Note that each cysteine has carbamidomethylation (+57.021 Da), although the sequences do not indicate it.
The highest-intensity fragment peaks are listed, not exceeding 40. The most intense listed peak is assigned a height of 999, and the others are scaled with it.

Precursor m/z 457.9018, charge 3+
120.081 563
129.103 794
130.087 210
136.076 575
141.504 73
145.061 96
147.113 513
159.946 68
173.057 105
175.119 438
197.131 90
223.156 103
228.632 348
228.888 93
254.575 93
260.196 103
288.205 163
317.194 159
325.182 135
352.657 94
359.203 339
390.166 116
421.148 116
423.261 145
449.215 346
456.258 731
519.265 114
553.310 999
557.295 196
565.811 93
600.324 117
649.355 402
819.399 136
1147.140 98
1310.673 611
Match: AKLEDFDPPPSR, 0.90
Chemical formula: C61H94N16O20 | Theoretical neutral mass: 1370.6830 Da | Intensity explained: 39% | Backbone bonds with an ion: 5 of 11 | Source protein: Protein piccolo-like (LOC113493897, A0A7E5VHF1) | Position in protein: 1325-1336 | Organism: Trichoplusia ni | Order taken from the database: A1-D5, F6-D7, P10-S11
Fragment assignments: 175.119 = y(1), 359.203 = y(3), 456.258 = y(4), 228.632 = y(4)²⁺, 553.310 = y(5), 557.295 = b(5), 120.081 = immonium F

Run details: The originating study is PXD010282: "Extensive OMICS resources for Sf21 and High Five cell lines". The study covers Spodoptera frugiperda and Trichoplusia ni. Recorded for this sample: strain: High Five; material: cells; extract: tryptic peptides, high pH reversed-phase prefractionated; method: MaxQuant Andromeda peak list, HCD FTMS. Digestion: trypsin. These are deconvoluted peaks, so an ion of higher charge, the precursor included, can appear at its 1+ m/z.